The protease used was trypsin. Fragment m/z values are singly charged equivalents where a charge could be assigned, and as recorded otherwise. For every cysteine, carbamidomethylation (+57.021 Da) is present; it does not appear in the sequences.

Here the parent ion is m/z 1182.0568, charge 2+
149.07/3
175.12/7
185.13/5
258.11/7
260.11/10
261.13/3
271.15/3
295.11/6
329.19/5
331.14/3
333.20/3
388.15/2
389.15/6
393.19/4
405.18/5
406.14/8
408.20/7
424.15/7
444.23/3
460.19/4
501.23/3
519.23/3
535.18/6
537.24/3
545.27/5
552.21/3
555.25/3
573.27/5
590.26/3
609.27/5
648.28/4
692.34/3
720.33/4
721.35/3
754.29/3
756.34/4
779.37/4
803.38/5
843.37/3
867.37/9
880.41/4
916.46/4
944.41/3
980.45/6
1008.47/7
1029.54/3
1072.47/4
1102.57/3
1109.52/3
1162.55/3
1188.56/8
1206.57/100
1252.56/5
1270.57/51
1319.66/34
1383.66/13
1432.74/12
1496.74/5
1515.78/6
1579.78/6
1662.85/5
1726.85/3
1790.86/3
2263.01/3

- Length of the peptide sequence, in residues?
  Residues: 21.

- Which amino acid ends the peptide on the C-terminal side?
  R, that is, arginine.

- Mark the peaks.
  175.12 is y1; 185.13 is b2; 329.19 is y3-CH4SO; 331.14 is internal AMQ; 389.15 is internal MQE; 393.19 is y3; 405.18 is internal QEF; 406.14 is internal EFM(+15.99)-H2O; 408.20 is internal FM(+15.99)I; 424.15 is internal EFM(+15.99); 444.23 is b4; 460.19 is internal AMQE; 537.24 is internal EFM(+15.99)I; 545.27 is a5; 552.21 is internal QEFM(+15.99); 555.25 is b5-H2O; 573.27 is b5; 609.27 is y5; 692.34 is y13^2+; 720.33 is b6; 756.34 is y6; 779.37 is y7-CH4SO; 803.38 is b7-CH4SO; 843.37 is y7; 867.37 is b7; 880.41 is y8-CH4SO; 916.46 is b8-CH4SO; 944.41 is y8; 980.45 is b8; 1008.47 is y10-CH4SO; 1029.54 is b9-CH4SO; 1072.47 is y10; 1109.52 is y11-CH4SO; 1206.57 is y12-CH4SO; 1252.56 is y12-H2O; 1270.57 is y12; 1319.66 is y13-CH4SO; 1383.66 is y13; 1432.74 is y14-CH4SO; 1496.74 is y14; 1579.78 is y15-CH4SO; 1726.85 is y16-CH4SO; 1790.86 is y16

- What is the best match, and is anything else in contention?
  LAMQEFM(+15.99)ILPTGATSFSEAM(+15.99)R
Assignment confidence: 99%
Alternatives: n/a